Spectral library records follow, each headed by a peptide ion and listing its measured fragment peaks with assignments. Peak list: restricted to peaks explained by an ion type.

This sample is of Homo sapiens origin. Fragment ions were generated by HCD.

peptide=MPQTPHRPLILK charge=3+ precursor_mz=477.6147
(110.071 98) = H immonium
(129.102 308) = y1-H2O+
(130.086 191) = y1-NH3+
(147.113 236) = y1+
(260.197 112) = y2+
(327.165 150) = int. PQT
(433.934 572) = y11+++
(487.318 150) = y8++
(537.842 192) = y9++
(593.358 154) = y10-NH3++
(601.872 193) = y10++
(650.398 1000) = y11++
(973.630 241) = y8+
(1074.675 89) = y9+
How sure: near certain